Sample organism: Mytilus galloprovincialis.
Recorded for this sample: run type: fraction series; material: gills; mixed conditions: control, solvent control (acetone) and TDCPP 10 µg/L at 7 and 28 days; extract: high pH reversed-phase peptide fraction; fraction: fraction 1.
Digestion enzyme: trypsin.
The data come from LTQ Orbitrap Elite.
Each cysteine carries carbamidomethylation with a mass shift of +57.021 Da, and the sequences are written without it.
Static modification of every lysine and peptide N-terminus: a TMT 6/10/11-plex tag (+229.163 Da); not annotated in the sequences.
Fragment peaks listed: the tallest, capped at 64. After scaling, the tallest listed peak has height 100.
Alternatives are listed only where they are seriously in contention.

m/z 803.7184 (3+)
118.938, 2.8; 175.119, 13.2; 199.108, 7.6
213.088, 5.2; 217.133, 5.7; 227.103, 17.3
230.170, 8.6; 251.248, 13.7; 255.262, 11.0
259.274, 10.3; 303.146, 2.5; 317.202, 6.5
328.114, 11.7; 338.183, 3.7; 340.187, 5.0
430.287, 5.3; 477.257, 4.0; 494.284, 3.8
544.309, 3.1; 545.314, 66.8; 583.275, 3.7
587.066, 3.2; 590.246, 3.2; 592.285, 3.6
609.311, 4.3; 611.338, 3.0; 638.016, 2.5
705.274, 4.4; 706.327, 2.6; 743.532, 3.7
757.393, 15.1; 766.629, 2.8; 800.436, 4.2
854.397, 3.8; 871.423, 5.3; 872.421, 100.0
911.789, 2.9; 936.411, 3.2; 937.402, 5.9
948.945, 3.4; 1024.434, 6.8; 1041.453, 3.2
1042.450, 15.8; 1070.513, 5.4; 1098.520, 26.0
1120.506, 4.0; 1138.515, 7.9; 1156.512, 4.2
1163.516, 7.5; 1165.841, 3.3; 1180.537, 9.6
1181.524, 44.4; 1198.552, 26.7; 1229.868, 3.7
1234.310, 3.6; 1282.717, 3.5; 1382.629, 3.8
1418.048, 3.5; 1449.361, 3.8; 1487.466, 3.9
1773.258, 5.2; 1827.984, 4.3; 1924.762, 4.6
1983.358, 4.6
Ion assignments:
872.421	b6
545.314	b3
1181.524	y9-NH3
1198.552	y9
1098.520	b8
227.103	int(PE)
757.393	b5
175.119	y1
328.114	int(DPD)
1180.537	y9-H2O
230.170	whole tag
199.108	int(PE-CO)
317.202	b1
937.402	y7-NH3
430.287	b2
213.088	int(DP)
340.187	int(PEI)
705.274	int(PFTEDD)
609.311	y4
477.257	y3-NH3
494.284	y3
592.285	y4-NH3
936.411	y7-H2O
590.246	int(PFTED)
706.327	y5-H2O
Suggested sequence: SLDPDDPEIPFTEDDYRR (prob. 0.99)
Calculated mass: 2408.1335 Da | Error: -0.0 ppm | Intensity explained: 68% | Backbone bonds with an ion: 10 of 17 | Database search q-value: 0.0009